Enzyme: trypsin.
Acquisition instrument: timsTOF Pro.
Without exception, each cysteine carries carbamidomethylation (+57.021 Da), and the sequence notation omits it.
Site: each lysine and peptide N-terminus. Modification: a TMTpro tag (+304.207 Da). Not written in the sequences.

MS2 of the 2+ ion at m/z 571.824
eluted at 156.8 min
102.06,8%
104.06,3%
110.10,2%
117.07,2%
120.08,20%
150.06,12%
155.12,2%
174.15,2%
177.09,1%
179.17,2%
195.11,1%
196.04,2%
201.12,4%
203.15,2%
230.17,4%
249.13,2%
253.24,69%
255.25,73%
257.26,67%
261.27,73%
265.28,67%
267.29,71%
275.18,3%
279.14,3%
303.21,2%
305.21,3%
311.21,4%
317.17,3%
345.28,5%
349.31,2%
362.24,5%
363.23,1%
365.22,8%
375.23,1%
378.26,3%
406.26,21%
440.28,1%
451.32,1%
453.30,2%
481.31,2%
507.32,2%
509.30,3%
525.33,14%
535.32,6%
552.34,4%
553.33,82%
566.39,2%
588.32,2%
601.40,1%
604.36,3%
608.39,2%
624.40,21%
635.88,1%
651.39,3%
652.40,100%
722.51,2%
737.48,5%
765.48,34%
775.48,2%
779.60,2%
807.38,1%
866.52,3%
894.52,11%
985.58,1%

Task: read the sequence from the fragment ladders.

The uncharged mass of the precursor at m/z 571.824 (2+) is 1141.633 Da.

b series read N-terminus first; origin at a proton (1.007):
b1 406.26: +405.25 = T with the terminal +304.21
b2 553.33: +147.07 = F
b3 652.40: +99.07 = V
b4 765.48: +113.08 = L/I
b5 894.52: +129.04 = E
MH+ - H2O - last b ion: 230.11 = tentatively E + T, or M + V, order unknown

Combined: TFVLE(230.11 Da). These steps give only the mass of each gap. L stands for leucine or isoleucine, which have the same mass.

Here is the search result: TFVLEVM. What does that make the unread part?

The gap of 230.11 is VM, calculated 230.109.
Calculated mass 1141.638 Da; observed 1141.633 Da.

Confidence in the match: very high
Peaks accounted for: [(104.06, "immonium M"), (120.08, "immonium F"), (150.06, "y1"), (249.13, "y2"), (305.21, "cleaved tag"), (378.26, "a1"), (406.26, "b1"), (525.33, "a2"), (535.32, "b2-H2O"), (553.33, "b2"), (624.40, "a3"), (652.40, "b3"), (737.48, "a4"), (765.48, "b4"), (894.52, "b5")]